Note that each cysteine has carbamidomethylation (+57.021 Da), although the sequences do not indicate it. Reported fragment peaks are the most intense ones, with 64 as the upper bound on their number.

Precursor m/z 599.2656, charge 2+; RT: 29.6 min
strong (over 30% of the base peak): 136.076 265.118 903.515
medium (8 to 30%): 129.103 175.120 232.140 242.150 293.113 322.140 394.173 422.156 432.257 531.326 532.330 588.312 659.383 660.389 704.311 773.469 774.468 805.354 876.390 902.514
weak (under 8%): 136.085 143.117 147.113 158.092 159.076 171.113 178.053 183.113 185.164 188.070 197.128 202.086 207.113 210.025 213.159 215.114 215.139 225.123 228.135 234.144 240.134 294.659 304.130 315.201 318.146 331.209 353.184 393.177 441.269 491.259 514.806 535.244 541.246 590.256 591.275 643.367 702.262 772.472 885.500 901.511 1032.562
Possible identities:
1) TGYATYFCSK - 99%
Calculated monoisotopic mass: 1196.5172 Da | Precursor error: -0.5 ppm | Matched intensity: 35% | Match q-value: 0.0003 | Organism: Dictyostelium discoideum | Residues the ladder does not order: T1-G2
Ions assigned:
y1+ 147.113
y2+ 234.144
y3+ 394.173
y4+ 541.246
y5+ 704.311
y6+ 805.354
y7+ 876.390
b2+ 159.076
b3+ 322.140
b4+ 393.177
y1-H2O+ 129.103
b3-H2O+ 304.130
precursor-H2O++ 590.256
Imm-Y 136.076

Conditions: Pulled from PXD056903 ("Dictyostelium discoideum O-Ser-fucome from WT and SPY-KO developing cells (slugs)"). This one is from Dictyostelium discoideum. Proteolysis: trypsin. The peptide ions were fragmented by HCD; the mass spectrometer was Q Exactive Plus.